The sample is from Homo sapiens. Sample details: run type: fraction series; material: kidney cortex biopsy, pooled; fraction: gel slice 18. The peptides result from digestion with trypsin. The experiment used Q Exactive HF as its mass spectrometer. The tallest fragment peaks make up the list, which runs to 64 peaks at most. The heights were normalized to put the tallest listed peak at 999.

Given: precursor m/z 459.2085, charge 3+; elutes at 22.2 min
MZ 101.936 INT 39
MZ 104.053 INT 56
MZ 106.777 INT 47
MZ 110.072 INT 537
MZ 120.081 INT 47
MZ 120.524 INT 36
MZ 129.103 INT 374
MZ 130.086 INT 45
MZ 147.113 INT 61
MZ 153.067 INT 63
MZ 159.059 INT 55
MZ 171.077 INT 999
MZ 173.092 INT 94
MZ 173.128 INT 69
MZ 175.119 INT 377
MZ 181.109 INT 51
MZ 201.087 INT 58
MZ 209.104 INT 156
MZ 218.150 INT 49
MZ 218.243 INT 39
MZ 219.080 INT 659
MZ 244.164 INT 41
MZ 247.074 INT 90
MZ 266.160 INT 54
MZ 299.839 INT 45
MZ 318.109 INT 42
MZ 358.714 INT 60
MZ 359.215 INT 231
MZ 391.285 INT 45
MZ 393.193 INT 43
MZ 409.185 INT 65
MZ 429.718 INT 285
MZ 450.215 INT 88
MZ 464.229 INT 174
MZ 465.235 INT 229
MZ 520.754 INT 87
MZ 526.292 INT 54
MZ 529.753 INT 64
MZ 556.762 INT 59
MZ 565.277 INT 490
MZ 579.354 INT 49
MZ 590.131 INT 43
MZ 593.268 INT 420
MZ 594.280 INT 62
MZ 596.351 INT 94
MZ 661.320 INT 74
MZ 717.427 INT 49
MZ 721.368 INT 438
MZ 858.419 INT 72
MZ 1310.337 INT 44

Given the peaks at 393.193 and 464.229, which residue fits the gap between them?
The match is alanine (A): gap 71.036, residue mass 71.037.

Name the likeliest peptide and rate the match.
DMAEAHKEAMSR
ID confidence: 99%

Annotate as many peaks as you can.
y1+	175.119
y3+	393.193
y4+	464.229
y5+	593.268
y6+	721.368
y7+	858.419
y7++	429.718
y8++	465.235
y9++	529.753
y10++	565.277
b2+	247.074
b3+	318.109
y9-H2O++	520.754
y10-NH3++	556.762
a2+	219.080
int. AE-CO	173.092
int. AH-CO	181.109
int. AE	201.087
int. AH	209.104
int. HK	266.160
int. AEAH	409.185
M immonium	104.053
H immonium	110.072

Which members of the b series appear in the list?
b2 and b3.

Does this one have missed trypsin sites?
Yes: after K7 (1 in all).

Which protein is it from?
26S proteasome non-ATPase regulatory subunit 9 (PSMD9, O00233), residues 111 to 122.